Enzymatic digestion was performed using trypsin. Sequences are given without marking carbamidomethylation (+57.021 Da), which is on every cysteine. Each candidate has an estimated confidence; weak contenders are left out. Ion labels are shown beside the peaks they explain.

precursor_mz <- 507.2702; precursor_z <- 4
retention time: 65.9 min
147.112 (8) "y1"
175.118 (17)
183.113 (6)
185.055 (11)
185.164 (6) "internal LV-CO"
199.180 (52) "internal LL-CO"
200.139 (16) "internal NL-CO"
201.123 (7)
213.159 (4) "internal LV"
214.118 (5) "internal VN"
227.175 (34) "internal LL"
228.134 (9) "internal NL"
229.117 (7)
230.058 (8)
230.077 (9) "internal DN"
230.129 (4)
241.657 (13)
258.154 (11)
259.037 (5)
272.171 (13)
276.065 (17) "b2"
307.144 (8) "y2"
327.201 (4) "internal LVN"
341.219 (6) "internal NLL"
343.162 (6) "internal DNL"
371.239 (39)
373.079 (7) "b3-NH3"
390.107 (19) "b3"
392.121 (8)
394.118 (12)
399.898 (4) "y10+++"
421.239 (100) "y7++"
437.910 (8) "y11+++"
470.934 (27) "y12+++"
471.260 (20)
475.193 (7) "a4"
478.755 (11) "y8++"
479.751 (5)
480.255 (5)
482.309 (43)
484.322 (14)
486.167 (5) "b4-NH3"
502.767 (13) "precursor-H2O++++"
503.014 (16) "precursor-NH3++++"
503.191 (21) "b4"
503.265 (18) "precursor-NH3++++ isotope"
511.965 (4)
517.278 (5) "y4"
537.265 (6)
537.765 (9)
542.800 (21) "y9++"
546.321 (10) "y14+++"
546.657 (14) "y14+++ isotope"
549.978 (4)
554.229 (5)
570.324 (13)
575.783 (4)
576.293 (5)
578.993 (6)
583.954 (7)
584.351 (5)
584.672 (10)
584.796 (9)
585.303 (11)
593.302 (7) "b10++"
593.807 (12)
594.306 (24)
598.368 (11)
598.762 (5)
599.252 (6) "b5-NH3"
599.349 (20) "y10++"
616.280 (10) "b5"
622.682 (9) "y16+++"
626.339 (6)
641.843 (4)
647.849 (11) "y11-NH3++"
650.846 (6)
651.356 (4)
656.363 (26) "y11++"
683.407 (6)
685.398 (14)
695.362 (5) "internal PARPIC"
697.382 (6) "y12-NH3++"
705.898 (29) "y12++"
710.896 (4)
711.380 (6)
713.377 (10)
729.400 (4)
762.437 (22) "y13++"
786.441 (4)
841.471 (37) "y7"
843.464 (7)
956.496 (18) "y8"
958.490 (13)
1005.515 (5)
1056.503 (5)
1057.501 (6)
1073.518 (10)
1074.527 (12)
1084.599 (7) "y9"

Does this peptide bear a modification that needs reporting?
No, none.

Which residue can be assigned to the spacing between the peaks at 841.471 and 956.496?
Observed 115.025, residue mass 115.027, matched to aspartate (D).

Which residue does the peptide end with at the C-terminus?
K = lysine.

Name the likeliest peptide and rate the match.
CDNLLVNLKDPARPICK (confidence 0.99)

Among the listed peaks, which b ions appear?
b2, b3, b4, b5 and b10.

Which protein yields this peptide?
RAF-like serine/threonine-protein kinase 24 (RAF24, O64768), residues 1105 to 1121 (not unique: other genes encoding it, 3).

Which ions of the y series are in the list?
y1, y2, y4, y7, y8, y9, y10, y11, y12, y13, y14 and y16.

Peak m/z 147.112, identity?
Peak m/z 147.112 -> y1: the last residue (K), charge 1+.